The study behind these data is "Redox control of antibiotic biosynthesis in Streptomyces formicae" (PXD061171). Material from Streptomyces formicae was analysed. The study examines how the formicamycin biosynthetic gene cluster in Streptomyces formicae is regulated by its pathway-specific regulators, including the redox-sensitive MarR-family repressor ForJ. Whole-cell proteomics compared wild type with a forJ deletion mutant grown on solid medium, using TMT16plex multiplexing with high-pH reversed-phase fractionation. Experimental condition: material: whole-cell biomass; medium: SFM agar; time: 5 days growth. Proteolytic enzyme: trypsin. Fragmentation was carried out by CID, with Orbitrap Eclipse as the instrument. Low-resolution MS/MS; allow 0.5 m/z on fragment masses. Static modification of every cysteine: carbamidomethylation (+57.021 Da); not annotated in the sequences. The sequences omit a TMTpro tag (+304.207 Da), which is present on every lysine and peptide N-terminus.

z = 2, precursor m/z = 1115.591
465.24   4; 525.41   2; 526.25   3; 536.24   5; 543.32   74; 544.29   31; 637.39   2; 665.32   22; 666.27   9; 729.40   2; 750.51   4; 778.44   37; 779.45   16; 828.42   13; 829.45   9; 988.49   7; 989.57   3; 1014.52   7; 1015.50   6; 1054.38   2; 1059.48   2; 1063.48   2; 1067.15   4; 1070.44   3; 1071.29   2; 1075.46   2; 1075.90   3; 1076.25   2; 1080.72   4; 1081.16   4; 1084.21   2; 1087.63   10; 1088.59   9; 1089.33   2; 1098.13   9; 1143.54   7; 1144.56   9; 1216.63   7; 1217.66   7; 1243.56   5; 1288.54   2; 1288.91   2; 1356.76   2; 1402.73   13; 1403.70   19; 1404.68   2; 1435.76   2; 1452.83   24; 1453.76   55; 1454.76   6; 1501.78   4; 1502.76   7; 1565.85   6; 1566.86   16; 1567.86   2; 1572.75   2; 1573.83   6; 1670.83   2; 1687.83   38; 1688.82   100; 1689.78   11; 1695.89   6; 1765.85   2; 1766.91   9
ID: CAELPLVEADVADPASLR, probability 0.99
Elemental formula: C90[13C]7H161N23[15N]2O32S
Matched intensity: 54%
Cleavages seen: 11 of 17
Protein: Putative membrane protein (KY5_7092c, A0A291QJW4)
Organism: Streptomyces formicae
Neutral mass: 2229.167 Da
Matched peaks:
465.24   4 <b1>; 525.41   2 <y5-H2O>; 526.25   3 <y5-NH3>; 536.24   5 <b2>; 543.32   74 <y5>; 544.29   31 <y5 M+1>; 637.39   2 <a3>; 665.32   22 <b3>; 666.27   9 <b3 M+1>; 729.40   2 <y7>; 750.51   4 <a4>; 778.44   37 <b4>; 779.45   16 <b4 M+1>; 828.42   13 <y8>; 829.45   9 <y8 M+1>; 988.49   7 <b6>; 989.57   3 <b6 M+1>; 1014.52   7 <y10>; 1015.50   6 <unknown>; 1054.38   2 <unknown>; 1059.48   2 <unknown>; 1063.48   2 <unknown>; 1067.15   4 <unknown>; 1070.44   3 <unknown>; 1071.29   2 <unknown>; 1075.46   2 <unknown>; 1075.90   3 <unknown>; 1076.25   2 <unknown>; 1080.72   4 <unknown>; 1081.16   4 <unknown>; 1084.21   2 <unknown>; 1087.63   10 <b7>; 1088.59   9 <unknown>; 1089.33   2 <unknown>; 1098.13   9 <unknown>; 1143.54   7 <y11>; 1144.56   9 <unknown>; 1216.63   7 <b8>; 1217.66   7 <unknown>; 1243.56   5 <unknown>; 1288.54   2 <unknown>; 1288.91   2 <unknown>; 1356.76   2 <unknown>; 1402.73   13 <b10>; 1403.70   19 <unknown>; 1404.68   2 <unknown>; 1435.76   2 <y14-NH3>; 1452.83   24 <y14>; 1453.76   55 <unknown>; 1454.76   6 <unknown>; 1501.78   4 <b11>; 1502.76   7 <unknown>; 1565.85   6 <y15>; 1566.86   16 <unknown>; 1567.86   2 <unknown>; 1572.75   2 <b12>; 1573.83   6 <unknown>; 1670.83   2 <unknown>; 1687.83   38 <b13>; 1688.82   100 <unknown>; 1689.78   11 <unknown>; 1695.89   6 <unknown>; 1765.85   2 <y17>; 1766.91   9 <b14-H2O>